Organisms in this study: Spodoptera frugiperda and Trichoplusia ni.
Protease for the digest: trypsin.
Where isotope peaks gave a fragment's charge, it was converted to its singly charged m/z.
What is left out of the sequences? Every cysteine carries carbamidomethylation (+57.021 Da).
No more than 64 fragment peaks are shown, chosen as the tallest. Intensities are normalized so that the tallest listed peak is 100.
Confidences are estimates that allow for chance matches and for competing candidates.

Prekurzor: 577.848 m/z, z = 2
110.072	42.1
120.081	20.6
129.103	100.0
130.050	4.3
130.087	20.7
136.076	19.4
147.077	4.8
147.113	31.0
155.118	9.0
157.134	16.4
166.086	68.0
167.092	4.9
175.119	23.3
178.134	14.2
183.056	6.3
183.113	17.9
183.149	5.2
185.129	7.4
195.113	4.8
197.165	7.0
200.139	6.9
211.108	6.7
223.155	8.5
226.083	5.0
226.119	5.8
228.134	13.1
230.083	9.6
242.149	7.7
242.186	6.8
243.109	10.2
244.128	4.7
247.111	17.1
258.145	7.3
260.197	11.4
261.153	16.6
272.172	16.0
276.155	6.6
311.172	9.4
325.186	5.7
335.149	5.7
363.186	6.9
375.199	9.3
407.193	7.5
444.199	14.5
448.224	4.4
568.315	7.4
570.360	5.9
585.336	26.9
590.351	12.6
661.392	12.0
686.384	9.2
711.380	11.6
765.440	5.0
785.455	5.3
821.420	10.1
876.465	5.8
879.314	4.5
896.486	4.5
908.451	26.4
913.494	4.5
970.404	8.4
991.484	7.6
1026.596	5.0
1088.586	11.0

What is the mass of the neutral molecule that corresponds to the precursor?
With 1.00728 as the proton mass, (m/z − 1.00728) × 2 = 1153.681 Da.

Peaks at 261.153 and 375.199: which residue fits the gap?
The step is 114.046; asparagine (N) has residue mass 114.043 and matches it.

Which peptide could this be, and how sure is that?
KLQVTPLNNK
How sure: high
Next best: n/a

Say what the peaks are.
129.103 [y1-H2O]; 130.087 [y1-NH3]; 147.113 [y1]; 242.186 [b2]; 244.128 [y2-NH3]; 261.153 [y2]; 375.199 [y3]; 568.315 [y5-NH3]; 570.360 [b5]; 585.336 [y5]; 686.384 [y6]; 785.455 [y7]; 896.486 [y8-NH3]; 1026.596 [y9]

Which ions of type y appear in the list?
y1, y2, y3, y5, y6, y7 and y9.